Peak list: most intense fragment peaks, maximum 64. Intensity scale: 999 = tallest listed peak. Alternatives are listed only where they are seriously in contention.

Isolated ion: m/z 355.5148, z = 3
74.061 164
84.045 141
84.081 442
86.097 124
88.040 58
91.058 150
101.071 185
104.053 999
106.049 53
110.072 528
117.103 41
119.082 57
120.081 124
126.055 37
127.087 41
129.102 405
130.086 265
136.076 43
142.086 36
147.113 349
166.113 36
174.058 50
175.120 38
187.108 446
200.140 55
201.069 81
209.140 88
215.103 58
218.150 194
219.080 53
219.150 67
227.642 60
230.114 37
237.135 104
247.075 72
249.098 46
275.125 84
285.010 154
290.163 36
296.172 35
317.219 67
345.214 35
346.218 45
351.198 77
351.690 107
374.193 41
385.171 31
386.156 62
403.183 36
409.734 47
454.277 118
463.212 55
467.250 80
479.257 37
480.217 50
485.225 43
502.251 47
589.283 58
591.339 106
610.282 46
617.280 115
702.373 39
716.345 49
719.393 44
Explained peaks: 74.061 (y1^2); 84.045 (immonium Q-NH3); 84.081 (immonium K-NH3); 88.040 (immonium D); 101.071 (immonium Q); 104.053 (immonium M); 110.072 (immonium H); 129.102 (y1-H2O); 130.086 (y1-NH3); 147.113 (y1); 187.108 (internal-DV-CO); 200.140 (y2-H2O); 209.140 (internal-HV-CO); 215.103 (internal-DV); 218.150 (y2); 219.080 (a2); 227.642 (y4^2); 237.135 (internal-HV); 247.075 (b2); 275.125 (internal-HH); 296.172 (y5^2); 317.219 (y3); 351.690 (y6-NH3^2); 374.193 (internal-HHV); 403.183 (internal-QHH); 409.734 (y7^2); 454.277 (y4); 467.250 (y8^2); 480.217 (internal-DVQH); 502.251 (internal-VQHH); 591.339 (y5); 702.373 (y6-NH3); 719.393 (y6)
Assignment: MDVQHHVAK - secure, 99%
Elemental formula: C45H73N15O13S | Precursor mass error: -0.7 ppm | Intensity explained: 75%

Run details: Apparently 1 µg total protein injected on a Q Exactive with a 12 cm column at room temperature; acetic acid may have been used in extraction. The digest was prepared with trypsin. Peptide fragmentation: HCD.